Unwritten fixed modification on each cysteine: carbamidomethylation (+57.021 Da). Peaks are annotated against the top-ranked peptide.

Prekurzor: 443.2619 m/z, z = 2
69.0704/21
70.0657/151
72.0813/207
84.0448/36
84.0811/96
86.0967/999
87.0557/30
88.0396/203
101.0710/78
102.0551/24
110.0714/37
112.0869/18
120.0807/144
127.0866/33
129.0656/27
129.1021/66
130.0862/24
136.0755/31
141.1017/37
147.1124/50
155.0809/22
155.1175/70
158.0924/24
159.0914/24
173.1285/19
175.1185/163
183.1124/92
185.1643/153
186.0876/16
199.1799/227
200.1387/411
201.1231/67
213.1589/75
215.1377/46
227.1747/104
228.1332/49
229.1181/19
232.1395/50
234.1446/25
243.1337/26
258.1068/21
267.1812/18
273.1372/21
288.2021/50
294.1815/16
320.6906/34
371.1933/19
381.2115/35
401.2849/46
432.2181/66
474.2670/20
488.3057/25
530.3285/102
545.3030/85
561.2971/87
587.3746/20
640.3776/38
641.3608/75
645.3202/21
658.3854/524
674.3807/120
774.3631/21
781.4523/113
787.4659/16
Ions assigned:
175.1185  y1
288.2021  y2
401.2849  y3
530.3285  y4
658.3854  y5
228.1332  b2
158.0924  y1-NH3
640.3776  y5-H2O
641.3608  y5-NH3
320.6906  y5-H2O^2+
87.0557  a1
200.1387  a2
199.1799  internal LL-CO
215.1377  internal EL-CO
227.1747  internal LL
243.1337  internal EL
258.1068  internal QE
371.1933  internal IQE
84.0448  E-H2O immonium
86.0967  L/I immonium
101.0710  Q immonium
102.0551  E immonium
112.0869  R-NH3 immonium
Putative peptide: NIQELLR, secure, 98%
Monoisotopic mass: 884.5080 Da; Precursor mass error: +1.4 ppm; Bond coverage: 5 of 6; Observed mass: 884.509 Da; Residues the ladder does not order: N1-I2

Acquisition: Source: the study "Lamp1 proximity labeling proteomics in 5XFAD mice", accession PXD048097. The biological source of the sample is Mus musculus. Sample conditions: treatment: proximity labeling with Lamp1 bait. The protease here was trypsin. Mass spectrometer: Q Exactive. Fragmentation method: HCD.